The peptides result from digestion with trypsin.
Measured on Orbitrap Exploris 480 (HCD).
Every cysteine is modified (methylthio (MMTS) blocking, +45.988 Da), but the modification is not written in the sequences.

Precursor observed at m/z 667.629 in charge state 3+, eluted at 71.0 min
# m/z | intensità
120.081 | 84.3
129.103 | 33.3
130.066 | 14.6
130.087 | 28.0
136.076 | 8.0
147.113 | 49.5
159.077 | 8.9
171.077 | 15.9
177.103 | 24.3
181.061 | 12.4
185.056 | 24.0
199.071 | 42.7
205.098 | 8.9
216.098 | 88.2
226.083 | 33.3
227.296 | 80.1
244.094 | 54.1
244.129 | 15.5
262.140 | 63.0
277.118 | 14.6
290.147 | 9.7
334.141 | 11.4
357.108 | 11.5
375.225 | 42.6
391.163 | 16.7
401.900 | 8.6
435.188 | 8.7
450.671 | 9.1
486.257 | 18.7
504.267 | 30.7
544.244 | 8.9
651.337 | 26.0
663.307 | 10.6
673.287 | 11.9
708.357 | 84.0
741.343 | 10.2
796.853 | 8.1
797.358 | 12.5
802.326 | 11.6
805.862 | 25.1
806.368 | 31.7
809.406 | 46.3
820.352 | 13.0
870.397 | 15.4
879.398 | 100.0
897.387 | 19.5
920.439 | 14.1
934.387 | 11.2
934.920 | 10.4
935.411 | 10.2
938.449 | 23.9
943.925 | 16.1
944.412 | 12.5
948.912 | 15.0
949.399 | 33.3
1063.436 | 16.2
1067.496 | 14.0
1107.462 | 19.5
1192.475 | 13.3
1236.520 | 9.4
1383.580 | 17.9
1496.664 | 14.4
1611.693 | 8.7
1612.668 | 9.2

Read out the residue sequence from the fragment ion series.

Charge 3+ and m/z 667.629 put the neutral mass of the precursor at 1999.865 Da.

y ladder (C-terminus first), start = water + proton (19.018):
y1 147.113: +128.095 = K
y2 262.140: +115.027 = D
y3 375.225: +113.085 = L/I
y4 504.267: +129.042 = E
y5 651.337: +147.070 = F
y6 708.357: +57.020 = G
y7 809.406: +101.049 = T
y8 938.449: +129.043 = E
y9 1067.496: +129.047 = E
Between the last y ion and the whole peptide (MH+): 933.38 = a gap of unknown composition

Beginning at a proton (1.007), read the b ions from the N-terminus:
b2 244.094: +243.087 = a mass that would fit D + Q, or E + N, or G + W
b3 391.163: +147.069 = F
b ion 934.387: +543.224 = a gap of unknown composition
b ion 1063.436: +129.049 = E
b ion 1192.475: +129.039 = E

So far the sequence reads <gap 243.087>F<gap 543.224>EETGFELDK, with masses in place of the unread parts. L = Leu or Ile.

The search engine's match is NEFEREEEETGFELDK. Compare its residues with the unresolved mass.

NE weighs 243.086, for the gap of 243.087.
EREE weighs 543.229, for the gap of 543.224.
Calculated mass 1999.865 Da; observed 1999.865 Da.

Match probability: 99%
Fragment assignments: 120.081 imm F, 129.103 y1-H2O, 130.087 y1-NH3, 147.113 y1, 159.077 internal TG, 177.103 internal GF-CO, 205.098 internal GF, 216.098 a2, 226.083 b2-H2O, 244.094 b2, 244.129 y2-H2O, 262.140 y2, 277.118 internal EF, 334.141 internal GFE, 375.225 y3, 391.163 b3, 435.188 internal ETGF, 486.257 y4-H2O, 504.267 y4, 651.337 y5, 708.357 y6, 741.343 y12 2+, 796.853 y13-H2O 2+, 797.358 y13-NH3 2+, 805.862 y13 2+, 806.368 y13 2+ isotope, 809.406 y7, 870.397 y14-H2O 2+, 879.398 y14 2+, 920.439 y8-H2O, 934.387 b7, 934.920 y15-H2O 2+, 935.411 y15-NH3 2+, 938.449 y8, 943.925 y15 2+, 1063.436 b8, 1067.496 y9, 1192.475 b9